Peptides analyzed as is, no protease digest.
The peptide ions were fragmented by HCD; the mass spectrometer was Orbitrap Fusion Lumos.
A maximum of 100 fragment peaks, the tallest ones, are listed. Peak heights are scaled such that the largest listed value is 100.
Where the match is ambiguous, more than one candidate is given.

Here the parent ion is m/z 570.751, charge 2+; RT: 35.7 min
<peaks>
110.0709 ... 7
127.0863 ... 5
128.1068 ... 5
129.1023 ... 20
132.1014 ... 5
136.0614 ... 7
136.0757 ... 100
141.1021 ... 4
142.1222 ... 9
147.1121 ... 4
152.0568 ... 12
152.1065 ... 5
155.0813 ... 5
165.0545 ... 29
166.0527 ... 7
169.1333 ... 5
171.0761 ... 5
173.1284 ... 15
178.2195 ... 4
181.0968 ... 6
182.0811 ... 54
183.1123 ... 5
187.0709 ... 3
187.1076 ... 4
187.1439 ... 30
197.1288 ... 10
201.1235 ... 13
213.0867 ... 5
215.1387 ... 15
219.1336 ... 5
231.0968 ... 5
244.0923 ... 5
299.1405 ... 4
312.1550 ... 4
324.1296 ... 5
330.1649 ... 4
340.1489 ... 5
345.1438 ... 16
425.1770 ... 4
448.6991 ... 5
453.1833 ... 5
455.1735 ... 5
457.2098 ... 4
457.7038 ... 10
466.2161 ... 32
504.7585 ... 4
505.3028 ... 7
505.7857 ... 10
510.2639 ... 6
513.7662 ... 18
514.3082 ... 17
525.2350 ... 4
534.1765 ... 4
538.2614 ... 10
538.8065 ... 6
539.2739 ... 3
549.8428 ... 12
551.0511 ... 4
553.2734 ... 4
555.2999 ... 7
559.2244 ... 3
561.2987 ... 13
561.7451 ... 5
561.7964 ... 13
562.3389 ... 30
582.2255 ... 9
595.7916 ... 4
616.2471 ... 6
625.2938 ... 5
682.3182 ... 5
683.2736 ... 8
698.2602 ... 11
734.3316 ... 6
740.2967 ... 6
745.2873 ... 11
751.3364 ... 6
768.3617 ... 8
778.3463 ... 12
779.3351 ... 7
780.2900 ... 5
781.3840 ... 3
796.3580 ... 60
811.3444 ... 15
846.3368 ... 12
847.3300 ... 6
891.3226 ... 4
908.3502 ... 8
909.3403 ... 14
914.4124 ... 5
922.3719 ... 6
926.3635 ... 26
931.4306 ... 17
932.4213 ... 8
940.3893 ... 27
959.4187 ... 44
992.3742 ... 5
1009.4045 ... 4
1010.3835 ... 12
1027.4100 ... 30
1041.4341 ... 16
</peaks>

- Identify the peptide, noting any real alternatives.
  LTEGHSGNYY
Probability: 0.99
Competing matches: none close

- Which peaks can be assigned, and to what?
  110.0709 Imm-H, 136.0757 Imm-Y, 182.0811 y1, 187.0709 internal EG, 187.1439 a2, 197.1288 b2-H2O, 213.0867 internal TE-H2O, 215.1387 b2, 231.0968 internal TE, 324.1296 internal EGH, 345.1438 y2, 425.1770 internal TEGH, 455.1735 y8-NH3 2+, 510.2639 a5, 538.2614 b5, 561.7451 precursor-H2O 2+, 625.2938 b6, 682.3182 b7, 740.2967 y6, 768.3617 a8, 778.3463 b8-H2O, 779.3351 b8-NH3, 780.2900 y7-NH3, 796.3580 b8, 908.3502 y8-H2O, 909.3403 y8-NH3, 926.3635 y8, 931.4306 a9, 959.4187 b9, 1009.4045 y9-H2O, 1010.3835 y9-NH3, 1027.4100 y9

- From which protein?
  Fc receptor-like protein 5 (FCRL5, Q96RD9), residues 531 to 540.

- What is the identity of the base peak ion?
  At m/z 136.0757 the ion is Imm-Y, which denotes the immonium ion of tyrosine.

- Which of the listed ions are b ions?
  b2, b5, b6, b7, b8 and b9.

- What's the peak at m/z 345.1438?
  The ion y2 accounts for m/z 345.1438: the last 2 residues (YY), charge 1+.